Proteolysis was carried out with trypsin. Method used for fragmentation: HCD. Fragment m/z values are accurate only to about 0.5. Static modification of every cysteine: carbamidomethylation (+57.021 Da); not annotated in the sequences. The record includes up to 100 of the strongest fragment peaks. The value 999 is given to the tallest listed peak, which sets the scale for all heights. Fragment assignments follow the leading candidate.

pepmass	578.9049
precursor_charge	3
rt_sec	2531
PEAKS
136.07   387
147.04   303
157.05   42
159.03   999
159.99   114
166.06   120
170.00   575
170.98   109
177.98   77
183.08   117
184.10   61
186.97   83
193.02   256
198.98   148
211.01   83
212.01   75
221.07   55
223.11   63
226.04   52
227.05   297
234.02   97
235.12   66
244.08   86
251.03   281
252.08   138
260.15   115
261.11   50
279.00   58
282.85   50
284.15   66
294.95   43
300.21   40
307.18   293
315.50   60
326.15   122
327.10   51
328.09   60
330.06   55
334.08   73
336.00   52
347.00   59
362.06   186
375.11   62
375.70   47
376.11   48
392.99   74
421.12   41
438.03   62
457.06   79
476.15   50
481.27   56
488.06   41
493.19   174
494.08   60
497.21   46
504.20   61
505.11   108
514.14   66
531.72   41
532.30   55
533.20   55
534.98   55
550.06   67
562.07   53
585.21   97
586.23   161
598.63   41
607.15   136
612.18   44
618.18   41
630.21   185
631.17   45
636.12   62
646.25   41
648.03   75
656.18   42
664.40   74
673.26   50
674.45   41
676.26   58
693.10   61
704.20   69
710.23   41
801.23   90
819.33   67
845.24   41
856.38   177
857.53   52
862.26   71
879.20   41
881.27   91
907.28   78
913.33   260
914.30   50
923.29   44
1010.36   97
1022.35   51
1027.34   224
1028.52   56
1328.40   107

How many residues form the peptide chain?
It has 14 residues.

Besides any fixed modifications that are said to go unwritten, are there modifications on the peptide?
No modifications to list.

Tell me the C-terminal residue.
That is lysine (K).

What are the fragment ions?
y1 = 147.04 | y2 = 307.18 | y3 = 493.19 | y4 = 630.21 | y6 = 856.38 | y7 = 913.33 | y8 = 1027.34 | y8++ = 514.14 | y10++ = 607.15 | y11 = 1328.40 | b2 = 244.08 | b8 = 879.20 | y3-NH3 = 476.15 | y4-H2O = 612.18 | y8-NH3 = 1010.36 | b2-H2O = 226.04 | b2-NH3 = 227.05 | b4-H2O = 504.20 | b8-NH3 = 862.26 | b4-NH3 or y8-H2O++ = 505.11 | imm(Y) = 136.07 | imm(W) = 159.03 | y3 isotope = 494.08 | y4 isotope = 631.17 | y6 isotope = 857.53 | y7 isotope = 914.30 | y8 isotope = 1028.52

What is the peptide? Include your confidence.
1) WGYDGENGPEHWCK | confident, 99%

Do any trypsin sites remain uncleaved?
None.

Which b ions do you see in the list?
b2 and b8.